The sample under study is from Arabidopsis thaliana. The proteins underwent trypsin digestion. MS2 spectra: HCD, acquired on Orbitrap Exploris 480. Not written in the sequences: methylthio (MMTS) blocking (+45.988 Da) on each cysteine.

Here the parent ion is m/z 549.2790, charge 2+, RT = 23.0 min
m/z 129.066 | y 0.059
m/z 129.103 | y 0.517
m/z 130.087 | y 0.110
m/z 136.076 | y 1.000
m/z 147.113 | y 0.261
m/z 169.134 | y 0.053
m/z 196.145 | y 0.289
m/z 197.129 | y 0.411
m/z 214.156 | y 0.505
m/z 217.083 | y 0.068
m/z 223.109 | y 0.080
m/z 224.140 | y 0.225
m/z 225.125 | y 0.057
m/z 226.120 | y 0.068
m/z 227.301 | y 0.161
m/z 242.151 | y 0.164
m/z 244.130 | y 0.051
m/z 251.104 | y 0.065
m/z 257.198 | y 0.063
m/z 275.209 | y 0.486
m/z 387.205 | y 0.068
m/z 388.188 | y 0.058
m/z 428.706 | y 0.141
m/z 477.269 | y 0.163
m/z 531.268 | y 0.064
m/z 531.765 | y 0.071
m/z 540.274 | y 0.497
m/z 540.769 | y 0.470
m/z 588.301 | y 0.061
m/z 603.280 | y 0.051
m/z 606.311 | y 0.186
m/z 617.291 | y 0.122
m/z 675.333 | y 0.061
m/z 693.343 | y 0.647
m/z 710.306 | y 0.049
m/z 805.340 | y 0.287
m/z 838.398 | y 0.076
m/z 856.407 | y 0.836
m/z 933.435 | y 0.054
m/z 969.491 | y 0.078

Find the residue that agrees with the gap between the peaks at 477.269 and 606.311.
For a gap of 129.042, the match is glutamate (E), with residue mass 129.043.

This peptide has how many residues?
Residues: 9.

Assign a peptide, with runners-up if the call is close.
QLYSESDKK
Certainty: 0.99
Alternatives: none found

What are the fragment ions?
129.103 is y1-H2O; 130.087 is y1-NH3; 136.076 is Imm-Y; 147.113 is y1; 214.156 is a2; 217.083 is internal SE; 223.109 is internal YS-CO; 224.140 is b2-H2O; 225.125 is b2-NH3; 242.151 is b2; 244.130 is internal DK; 251.104 is internal YS; 257.198 is y2-H2O; 275.209 is y2; 387.205 is b3-H2O; 388.188 is b3-NH3; 428.706 is y7(2+); 477.269 is y4; 540.274 is parent-H2O(2+); 540.769 is parent-NH3(2+); 588.301 is y5-H2O; 603.280 is b5-H2O; 606.311 is y5; 675.333 is y6-H2O; 693.343 is y6; 805.340 is b7-H2O; 838.398 is y7-H2O; 856.407 is y7; 933.435 is b8-H2O; 969.491 is y8

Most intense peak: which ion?
Peak m/z 136.076 -> Imm-Y: the immonium ion of tyrosine.

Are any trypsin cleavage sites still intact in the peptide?
Uncut after K8; total 1.

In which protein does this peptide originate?
Protein kinase domain-containing protein (AN1_LOCUS6378, A0A654EQ67), residues 641 to 649; number of other genes with the same peptide: 10.